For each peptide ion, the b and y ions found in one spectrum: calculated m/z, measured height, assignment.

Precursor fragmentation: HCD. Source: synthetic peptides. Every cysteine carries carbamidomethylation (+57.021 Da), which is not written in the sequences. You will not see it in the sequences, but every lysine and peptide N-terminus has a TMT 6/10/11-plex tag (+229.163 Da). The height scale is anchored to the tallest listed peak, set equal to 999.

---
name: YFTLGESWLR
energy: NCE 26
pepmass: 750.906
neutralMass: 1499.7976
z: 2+
m_z: [175.119,288.203,393.234,540.302,561.314,641.350,747.378,754.434,860.462,940.498,961.510,1027.530,1108.579,1213.609,1326.693]
i: [779,100,809,440,779,370,340,310,240,999,430,579,779,380,340]
ann: ["y1","y2","b1","b2","y4","b3","y6","b4","y7","b6","y8","b7","y9","b8","b9"]

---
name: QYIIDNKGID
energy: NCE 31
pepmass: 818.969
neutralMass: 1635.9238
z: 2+
m_z: [358.229,521.292,634.376,661.408,667.398,695.908,747.460,752.450,775.451,862.487,890.478,1003.562,1116.646,1279.710]
i: [545,363,454,182,363,363,182,999,908,726,272,272,182,272]
ann: ["b1","b2","b3","y4","b7(2+)","b8(2+)","b4","b9(2+)","y5","b5","y6","y7","y8","y9"]

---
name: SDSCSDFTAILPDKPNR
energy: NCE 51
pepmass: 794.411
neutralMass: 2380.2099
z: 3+
m_z: [175.119,289.162,317.202,372.240,386.215,432.229,519.261,679.292,743.473,766.324,858.500,881.351,955.552,1028.419,1068.636,1129.467]
i: [390,40,240,60,210,999,450,240,220,120,10,899,40,70,10,30]
ann: ["y1","y2","b1","y4(2+)","y3","b2","b3","b4","y4","b5","y5","b6","y6","b7","y7","b8"]

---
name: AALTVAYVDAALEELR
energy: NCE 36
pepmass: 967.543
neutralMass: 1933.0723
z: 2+
m_z: [175.119,288.203,301.207,372.244,417.246,485.328,546.288,586.376,659.372,685.445,730.409,756.482,801.446,916.473,919.545,1015.542,1018.613,1133.640,1178.605,1204.677,1249.642,1275.715,1348.711,1388.799,1449.758,1517.841,1562.842,1633.880]
i: [390,519,629,989,230,719,60,719,50,450,60,559,999,110,220,120,90,160,160,50,280,60,140,20,180,10,60,50]
ann: ["y1","y2","b1","b2","y3","b3","y4","b4","y5","b5","y6","b6","y7","y8","b7","y9","b8","b9","y10","b10","y11","b11","y12","b12","y13","b13","y14","y15"]